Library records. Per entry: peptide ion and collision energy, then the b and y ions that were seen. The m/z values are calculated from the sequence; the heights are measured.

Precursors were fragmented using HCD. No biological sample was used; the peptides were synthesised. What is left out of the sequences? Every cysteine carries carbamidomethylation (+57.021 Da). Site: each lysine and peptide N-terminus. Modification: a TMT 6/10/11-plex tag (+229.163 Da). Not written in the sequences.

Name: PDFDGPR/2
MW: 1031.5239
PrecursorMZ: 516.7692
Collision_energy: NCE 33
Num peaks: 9
175.119 8 y1
272.172 1 y2
329.193 100 y3
442.250 16 b2
589.318 2 b3
591.289 10 y5
704.345 45 b4
761.367 5 b5
858.419 1 b6

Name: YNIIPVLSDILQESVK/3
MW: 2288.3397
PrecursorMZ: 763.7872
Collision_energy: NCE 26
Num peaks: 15
376.276 58 y1
475.344 21 y2
507.276 17 b2
562.376 33 y3
620.361 46 b3
691.419 38 y4
733.445 100 b4
778.958 25 y12^2+
819.477 42 y5
929.566 8 b6
932.561 25 y6
1042.650 4 b7
1160.672 8 y8
1247.704 8 y9
1556.910 21 y12

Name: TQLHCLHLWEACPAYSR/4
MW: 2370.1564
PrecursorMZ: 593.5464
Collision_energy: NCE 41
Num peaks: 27
175.119 27 y1
262.151 8 y2
297.156 9 y5^2+
331.218 5 b1
355.213 12 b4^2+
373.869 4 b7^3+
425.214 18 y3
435.229 41 b5^2+
459.276 20 b2
473.590 3 b9^3+
491.771 28 b6^2+
496.251 25 y4
516.605 7 b10^3+
540.284 2 b11^3+
560.300 74 b7^2+
572.361 28 b3
593.304 100 y5
616.842 20 b8^2+
709.419 16 b4
709.882 5 b9^2+
753.335 12 y6
774.403 10 b10^2+
809.922 3 b11^2+
824.372 11 y7
869.450 15 b5
953.415 6 y8
982.534 22 b6

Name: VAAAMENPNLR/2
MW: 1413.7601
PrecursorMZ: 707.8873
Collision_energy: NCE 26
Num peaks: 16
175.119 65 y1
329.239 93 b1
400.276 47 b2
471.313 42 b3
499.299 22 y4
542.350 32 b4
613.342 71 y5
673.390 26 b5
802.433 57 b6
873.425 29 y7
916.476 68 b7
944.462 38 y8
1015.499 36 y9
1086.536 100 y10
1127.572 14 b9
1240.656 34 b10

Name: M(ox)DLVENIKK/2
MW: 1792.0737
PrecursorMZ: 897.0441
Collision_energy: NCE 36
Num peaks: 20
376.276 96 y1
377.206 20 b1
480.834 25 y4^2+
492.233 42 b2
545.355 16 y5^2+
594.889 13 y6^2+
605.317 23 b3
651.431 88 y7^2+
704.385 20 b4
708.945 21 y8^2+
733.534 94 y2
833.428 14 b5
846.618 34 y3
947.471 14 b6
960.661 86 y4
1060.555 10 b7
1089.703 100 y5
1188.772 61 y6
1301.856 89 y7
1416.883 46 y8

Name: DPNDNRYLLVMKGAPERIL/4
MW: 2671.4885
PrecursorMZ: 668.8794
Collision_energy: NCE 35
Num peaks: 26
132.102 2 y1
245.186 2 y2
345.197 47 b1
401.287 7 y3
471.236 7 b6^2+
552.767 2 b7^2+
556.293 4 b3
556.853 3 y8^2+
609.309 1 b8^2+
622.373 8 y9^2+
627.382 4 y5
630.052 2 y14^3+
640.026 2 b12^3+
659.033 4 b13^3+
665.851 4 b9^2+
668.066 100 y15^3+
671.320 59 b4
671.908 9 y10^2+
682.712 16 b14^3+
715.385 2 b10^2+
728.450 10 y11^2+
755.441 4 y7
758.077 7 b16^3+
776.773 42 y18^3+
784.992 9 y12^2+
866.523 10 y13^2+

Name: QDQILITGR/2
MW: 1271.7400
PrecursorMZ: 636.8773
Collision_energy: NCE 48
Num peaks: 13
175.119 39 y1
232.140 11 y2
333.188 9 y3
358.229 24 b1
446.272 4 y4
473.256 100 b2
559.356 4 y5
601.314 84 b3
672.440 3 y6
714.398 17 b4
800.499 6 y7
827.482 3 b5
915.526 1 y8

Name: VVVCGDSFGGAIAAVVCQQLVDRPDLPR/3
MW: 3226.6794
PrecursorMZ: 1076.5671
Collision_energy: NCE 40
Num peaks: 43
175.119 35 y1
272.172 23 y2
299.171 3 y5^2+
329.239 64 b1
377.222 36 y6^2+
385.256 100 y3
428.307 58 b2
500.283 4 y4
527.375 36 b3
597.336 29 y5
668.870 2 y11^2+
687.406 15 b4
744.428 6 b5
748.886 2 y12^2+
753.437 29 y6
798.420 3 y13^2+
859.455 31 b6
868.464 2 y7
883.473 2 y15^2+
918.991 3 y16^2+
946.487 23 b7
967.532 2 y8
975.533 3 y17^2+
1039.562 2 y19^2+
1068.073 6 y20^2+
1093.555 8 b8
1141.607 4 y21^2+
1150.576 6 b9
1185.123 19 y22^2+
1207.598 14 b10
1242.637 2 y23^2+
1271.148 4 y24^2+
1278.635 25 b11
1351.163 4 y25^2+
1391.719 6 b12
1400.697 4 y26^2+
1422.223 4 b25^2+
1450.231 4 y27^2+
1462.756 6 b13
1496.764 2 y12
1533.793 4 b14
1595.832 2 y13
1632.862 2 b15

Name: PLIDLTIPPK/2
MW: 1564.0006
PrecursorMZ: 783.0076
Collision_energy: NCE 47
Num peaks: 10
327.223 6 b1
376.276 100 y1
440.307 61 b2
473.328 63 y2
553.391 25 b3
570.381 62 y3
668.418 100 b4
683.465 2 y4
781.502 27 b5
882.550 18 b6